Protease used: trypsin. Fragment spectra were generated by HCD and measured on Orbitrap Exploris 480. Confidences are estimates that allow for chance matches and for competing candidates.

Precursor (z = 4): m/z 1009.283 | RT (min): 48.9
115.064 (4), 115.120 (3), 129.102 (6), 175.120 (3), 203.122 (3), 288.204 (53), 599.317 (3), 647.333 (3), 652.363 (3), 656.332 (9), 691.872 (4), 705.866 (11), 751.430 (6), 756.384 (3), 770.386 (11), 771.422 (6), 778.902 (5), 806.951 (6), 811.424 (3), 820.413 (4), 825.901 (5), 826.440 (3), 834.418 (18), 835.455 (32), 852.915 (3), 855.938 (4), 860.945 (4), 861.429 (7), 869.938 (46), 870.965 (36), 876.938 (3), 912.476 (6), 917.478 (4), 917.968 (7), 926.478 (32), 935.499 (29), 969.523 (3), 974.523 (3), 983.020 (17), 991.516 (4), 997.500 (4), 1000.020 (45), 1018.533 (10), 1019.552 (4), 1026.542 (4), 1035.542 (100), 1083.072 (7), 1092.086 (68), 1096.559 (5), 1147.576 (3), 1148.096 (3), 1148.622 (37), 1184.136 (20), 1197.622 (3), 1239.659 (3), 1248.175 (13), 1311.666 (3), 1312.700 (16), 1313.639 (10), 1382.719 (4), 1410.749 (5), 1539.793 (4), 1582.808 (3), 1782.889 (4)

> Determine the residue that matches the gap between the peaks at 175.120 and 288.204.
Between the peaks lies a gap of 113.084, matching leucine or isoleucine (L/I), for which the residue mass is 113.084.

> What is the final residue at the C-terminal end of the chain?
The residue is arginine (R).

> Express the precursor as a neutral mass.
In daltons, 4033.103, from (m/z − 1.00728) × 4.

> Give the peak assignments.
175.120 -> y1, 203.122 -> a2, 288.204 -> y2, 599.317 -> b11(2+), 647.333 -> b12-H2O(2+), 652.363 -> b6, 656.332 -> b12(2+), 705.866 -> b13(2+), 751.430 -> b7, 770.386 -> b14(2+), 771.422 -> y14(2+), 806.951 -> y15(2+), 825.901 -> b15-NH3(2+), 826.440 -> y16-H2O(2+), 834.418 -> b15(2+), 835.455 -> y16(2+), 860.945 -> b16-H2O(2+), 861.429 -> b16-NH3(2+), 869.938 -> b16(2+), 870.965 -> y17(2+), 917.478 -> b17-H2O(2+), 917.968 -> b17-NH3(2+), 926.478 -> b17(2+), 935.499 -> y18(2+), 974.523 -> b18-NH3(2+), 983.020 -> b18(2+), 991.516 -> y19-NH3(2+), 997.500 -> b9, 1000.020 -> y19(2+), 1018.533 -> b19(2+), 1026.542 -> y20-H2O(2+), 1035.542 -> y20(2+), 1083.072 -> b20(2+), 1092.086 -> y21(2+), 1096.559 -> b10, 1147.576 -> b21(2+), 1148.622 -> y22(2+), 1184.136 -> y23(2+), 1197.622 -> b11, 1239.659 -> y24-NH3(2+), 1248.175 -> y24(2+), 1311.666 -> b12, 1312.700 -> y25(2+), 1382.719 -> b27(2+), 1410.749 -> b13, 1539.793 -> b14

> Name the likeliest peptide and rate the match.
MVKHGVVMDVTNVEQALIAEEAGATAVMALERVPADIR, 99%